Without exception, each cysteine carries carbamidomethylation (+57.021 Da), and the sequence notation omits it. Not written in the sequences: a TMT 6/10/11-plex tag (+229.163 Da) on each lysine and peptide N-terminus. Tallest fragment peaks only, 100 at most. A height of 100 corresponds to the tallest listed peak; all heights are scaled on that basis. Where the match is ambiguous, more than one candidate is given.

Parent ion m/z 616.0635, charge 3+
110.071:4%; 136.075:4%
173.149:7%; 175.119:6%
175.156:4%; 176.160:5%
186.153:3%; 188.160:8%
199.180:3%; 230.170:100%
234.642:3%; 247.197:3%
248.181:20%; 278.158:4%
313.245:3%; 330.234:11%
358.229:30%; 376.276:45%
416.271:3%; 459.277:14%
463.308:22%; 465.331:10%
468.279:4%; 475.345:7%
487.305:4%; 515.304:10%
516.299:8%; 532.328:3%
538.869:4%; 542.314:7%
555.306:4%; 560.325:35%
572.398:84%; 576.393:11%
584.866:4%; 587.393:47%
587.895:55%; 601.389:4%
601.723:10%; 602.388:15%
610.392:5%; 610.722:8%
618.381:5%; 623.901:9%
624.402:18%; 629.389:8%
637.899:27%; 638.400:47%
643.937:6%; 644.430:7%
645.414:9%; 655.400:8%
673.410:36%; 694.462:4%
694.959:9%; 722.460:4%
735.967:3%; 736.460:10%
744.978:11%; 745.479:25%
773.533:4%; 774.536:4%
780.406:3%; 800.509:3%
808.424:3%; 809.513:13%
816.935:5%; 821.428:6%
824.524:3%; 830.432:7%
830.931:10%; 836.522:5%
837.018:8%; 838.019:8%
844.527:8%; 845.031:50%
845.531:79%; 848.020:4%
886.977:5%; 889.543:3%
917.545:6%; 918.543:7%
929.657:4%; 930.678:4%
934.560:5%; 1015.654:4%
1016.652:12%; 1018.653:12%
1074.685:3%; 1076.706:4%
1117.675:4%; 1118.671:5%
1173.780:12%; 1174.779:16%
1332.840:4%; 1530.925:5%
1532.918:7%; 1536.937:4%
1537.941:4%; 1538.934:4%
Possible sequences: {"QTTLPFKPVK": "firm"}
Mods: only the fixed ones
Chemical formula: C79[13C]12H151N16[15N]3O20
Precursor mass error: -0.5 ppm
Share of listed intensity explained: 52%
Bond coverage: 9 of 9
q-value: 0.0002
Protein: DNA topoisomerase 2-alpha (Top2a, Q01320)
Taxon: Mus musculus
Precursor neutral mass: 1845.169 Da
Order taken from the database: none
Peak labels:
- 230.170: tag ion
- 330.234: a(1)+
- 358.229: b(1)+
- 376.276: y(1)+
- 459.277: b(2)+
- 463.308: y(8)+++
- 465.331: y(4)++
- 475.345: y(2)+
- 532.328: a(3)+
- 538.869: y(5)++
- 542.314: b(3)-H2O+
- 560.325: b(3)+
- 572.398: y(3)+
- 587.393: y(6)++
- 587.895: y(6)++ M+1
- 602.388: int(PFK)
- 610.392: parent-NH3+++
- 610.722: parent-NH3+++ M+1
- 629.389: b(7)-NH3++
- 637.899: b(7)++
- 643.937: y(7)++
- 645.414: a(4)+
- 655.400: b(4)-H2O+
- 673.410: b(4)+
- 694.462: y(8)++
- 735.967: b(9)++
- 744.978: y(9)++
- 929.657: y(4)+
- 1173.780: y(6)+
- 1174.779: y(6)+ M+1

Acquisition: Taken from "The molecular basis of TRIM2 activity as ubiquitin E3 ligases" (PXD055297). The study covers Homo sapiens and Mus musculus. Sample details: method: TMT isobaric labelling, high pH reversed-phase fractionation, nanoLC-MS/MS DDA; fraction: fraction 7. Digestion: trypsin. Tandem mass spectra were obtained by HCD.